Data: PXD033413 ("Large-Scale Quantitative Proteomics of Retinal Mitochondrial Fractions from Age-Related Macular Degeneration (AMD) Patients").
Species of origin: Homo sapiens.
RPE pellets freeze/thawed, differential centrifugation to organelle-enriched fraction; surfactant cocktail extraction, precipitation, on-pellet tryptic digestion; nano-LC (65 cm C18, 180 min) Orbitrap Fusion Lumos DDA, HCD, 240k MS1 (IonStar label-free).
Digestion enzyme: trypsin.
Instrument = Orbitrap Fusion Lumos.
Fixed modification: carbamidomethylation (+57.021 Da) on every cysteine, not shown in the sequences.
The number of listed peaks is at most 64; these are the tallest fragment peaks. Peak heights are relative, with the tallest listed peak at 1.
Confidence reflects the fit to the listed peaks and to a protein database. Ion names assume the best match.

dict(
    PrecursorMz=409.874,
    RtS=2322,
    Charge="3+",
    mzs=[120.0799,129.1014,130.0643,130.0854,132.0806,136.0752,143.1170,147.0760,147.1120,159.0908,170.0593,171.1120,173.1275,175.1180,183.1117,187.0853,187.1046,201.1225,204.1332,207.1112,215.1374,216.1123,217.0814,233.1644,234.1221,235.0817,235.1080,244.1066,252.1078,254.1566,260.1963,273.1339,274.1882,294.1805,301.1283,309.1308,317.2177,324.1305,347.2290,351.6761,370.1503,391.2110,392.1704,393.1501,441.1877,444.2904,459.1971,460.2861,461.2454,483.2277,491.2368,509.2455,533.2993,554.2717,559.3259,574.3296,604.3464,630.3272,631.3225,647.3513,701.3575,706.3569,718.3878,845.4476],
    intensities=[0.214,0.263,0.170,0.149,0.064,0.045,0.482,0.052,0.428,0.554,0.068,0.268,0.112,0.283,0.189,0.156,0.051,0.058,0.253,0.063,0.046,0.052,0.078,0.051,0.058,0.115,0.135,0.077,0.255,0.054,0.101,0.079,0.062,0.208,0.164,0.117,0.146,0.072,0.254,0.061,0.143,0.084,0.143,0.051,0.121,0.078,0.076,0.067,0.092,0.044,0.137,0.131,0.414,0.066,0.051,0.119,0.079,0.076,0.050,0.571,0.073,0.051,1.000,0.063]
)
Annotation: 147.1120 y1 +K | 204.1332 y2 +G | 317.2177 y3 +I | 533.2993 y5 +SE | 252.1078 b2 +NH | 309.1308 b3 +G | 509.2455 b5 +TV | 129.1014 y1-H2O | 130.0854 y1-NH3 | 187.1046 y2-NH3 | 701.3575 y6-H2O | 351.6761 y6-NH3^2+ | 235.0817 b2-NH3 | 392.1704 b4-H2O | 393.1501 b4-NH3 | 491.2368 b5-H2O | 159.0908 imm W
Proposed peptide: NHGTVWSEIGK
Certainty: 99%
Modifications: none; Theoretical neutral mass: 1226.6044 Da; Protein: Cytochrome P450 20A1 (CYP20A1, Q6UW02); Location: 197-207; Taxon: Homo sapiens; Precursor neutral mass: 1226.600 Da; Stretches of unproven order: N1-H2, T4-V5, S7-E8